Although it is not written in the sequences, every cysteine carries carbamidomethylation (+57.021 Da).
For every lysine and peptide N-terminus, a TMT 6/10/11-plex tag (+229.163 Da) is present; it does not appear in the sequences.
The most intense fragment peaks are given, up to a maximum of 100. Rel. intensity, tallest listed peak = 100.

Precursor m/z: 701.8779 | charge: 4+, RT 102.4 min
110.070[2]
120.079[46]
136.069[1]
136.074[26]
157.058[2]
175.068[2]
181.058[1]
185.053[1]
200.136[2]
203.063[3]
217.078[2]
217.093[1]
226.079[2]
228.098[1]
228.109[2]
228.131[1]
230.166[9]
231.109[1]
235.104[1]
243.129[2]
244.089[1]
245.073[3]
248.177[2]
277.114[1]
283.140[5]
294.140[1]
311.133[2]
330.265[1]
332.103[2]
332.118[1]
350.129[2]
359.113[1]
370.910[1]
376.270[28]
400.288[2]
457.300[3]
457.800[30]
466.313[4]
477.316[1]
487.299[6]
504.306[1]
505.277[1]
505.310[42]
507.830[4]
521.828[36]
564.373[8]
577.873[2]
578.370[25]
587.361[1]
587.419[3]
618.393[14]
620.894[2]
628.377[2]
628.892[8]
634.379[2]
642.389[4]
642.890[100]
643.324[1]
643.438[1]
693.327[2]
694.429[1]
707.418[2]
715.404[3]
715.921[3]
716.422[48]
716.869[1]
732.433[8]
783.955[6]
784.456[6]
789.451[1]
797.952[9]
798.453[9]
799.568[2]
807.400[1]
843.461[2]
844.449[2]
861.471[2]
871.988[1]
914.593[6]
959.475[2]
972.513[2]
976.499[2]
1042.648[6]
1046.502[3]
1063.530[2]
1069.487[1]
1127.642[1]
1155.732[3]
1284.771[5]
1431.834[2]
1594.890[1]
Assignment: KLVDQIEFYFSDENLEK (0.99)
Chemical formula: C121[13C]12H205N24[15N]3O38 | Error: -15.2 ppm | Matched intensity: 86% | Bond coverage: 15 of 16 | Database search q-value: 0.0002 | Protein: La-related protein 6 (Larp6, Q8BN59) | Location: 95-111 | Species: Mus musculus | Measured neutral mass: 2803.482 Da | Residues the ladder does not order: L2-V3
Fragment annotation: 376.270: y1, 505.310: y2, 618.393: y3, 732.433: y4, 861.471: y5, 976.499: y6, 1063.530: y7, 587.419: b1, 799.568: b3, 400.288: b3++, 914.593: b4, 457.800: b4++, 1042.648: b5, 521.828: b5++, 1155.732: b6, 578.370: b6++, 1284.771: b7, 642.890: b7++, 1431.834: b8, 716.422: b8++, 1594.890: b9, 797.952: b9++, 972.513: b12++, 487.299: y2-H2O, 715.404: y4-NH3, 843.461: y5-H2O, 844.449: y5-NH3, 959.475: y6-NH3, 1046.502: y7-NH3, 634.379: b7-NH3++, 707.418: b8-H2O++, 175.068: int SD-CO, 185.053: int SD-H2O, 200.136: int NL-CO, 203.063: int SD, 217.078: int DE-CO, 217.093: int FS-H2O, 228.131: int NL, 235.104: int FS, 243.129: int IE, 244.089: int DQ, 245.073: int DE, 277.114: int EF, 283.140: int FY-CO, 311.133: int FY, 332.103: int SDE, 332.118: int FSD-H2O, 350.129: int FSD, 359.113: int DEN, 120.079: immonium F, 136.074: immonium Y, 230.166: whole tag, 798.453: b9++ iso1

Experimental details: The specimen is from Mus musculus. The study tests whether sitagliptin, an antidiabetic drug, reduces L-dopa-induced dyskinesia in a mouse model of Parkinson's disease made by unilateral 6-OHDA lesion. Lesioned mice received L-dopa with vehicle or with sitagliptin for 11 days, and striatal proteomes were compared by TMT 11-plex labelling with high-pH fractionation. Sample conditions: run type: fraction series; material: striatum; mixed conditions: vehicle + L-dopa and sitagliptin + L-dopa; fraction: fraction 07. Cleavage enzyme: trypsin. The instrument was Orbitrap Exploris 240, and the fragmentation method was HCD.